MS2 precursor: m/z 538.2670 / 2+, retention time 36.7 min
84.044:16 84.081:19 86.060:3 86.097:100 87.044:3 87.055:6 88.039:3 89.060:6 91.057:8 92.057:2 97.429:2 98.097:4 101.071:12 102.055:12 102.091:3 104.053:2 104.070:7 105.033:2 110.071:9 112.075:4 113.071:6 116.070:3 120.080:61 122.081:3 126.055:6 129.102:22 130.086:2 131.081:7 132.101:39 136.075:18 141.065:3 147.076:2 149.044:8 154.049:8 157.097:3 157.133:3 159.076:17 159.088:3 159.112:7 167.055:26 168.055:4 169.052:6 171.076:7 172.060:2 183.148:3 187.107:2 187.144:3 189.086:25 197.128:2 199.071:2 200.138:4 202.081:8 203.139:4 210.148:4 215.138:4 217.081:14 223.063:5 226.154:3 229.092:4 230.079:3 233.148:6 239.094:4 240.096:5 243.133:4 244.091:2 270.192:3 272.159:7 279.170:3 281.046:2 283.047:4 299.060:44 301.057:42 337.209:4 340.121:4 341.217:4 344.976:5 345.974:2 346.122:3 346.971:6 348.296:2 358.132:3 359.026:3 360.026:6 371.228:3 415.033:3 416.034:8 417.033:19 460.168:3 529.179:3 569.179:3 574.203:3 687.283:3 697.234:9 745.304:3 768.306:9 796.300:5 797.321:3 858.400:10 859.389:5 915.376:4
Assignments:
imm(E-H2O)	84.044
imm(L/I)	86.097
imm(N)	87.055
imm(E)	102.055
y1	132.101
a2	189.086
b2-H2O	199.071
y2-H2O	215.138
b2	217.081
y2	233.148
y3-H2O	272.159
internal ENN-H2O	340.121
b3	346.122
internal ENN	358.132
y4-H2O	371.228
b4	460.168
b5	574.203
b6	687.283
Peptide candidates:
  SEENNLVGTL | very high, 99%
Modified residues: none; Monoisotopic mass: 1074.5193 Da; Observed mass: 1074.519 Da; Stretches of unproven order: S1-E2, V7-G8

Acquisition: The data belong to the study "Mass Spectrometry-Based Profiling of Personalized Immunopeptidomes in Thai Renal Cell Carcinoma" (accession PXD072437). The analysed material came from Homo sapiens. Recorded for this sample: material: kidney tumour tissue; clinical group: renal cell carcinoma; extract: HLA class I immunopeptides (W6/32 immunoprecipitation); fraction: 3. Note that the peptides were measured with no protease digestion. Mass spectrometer: Q Exactive HF.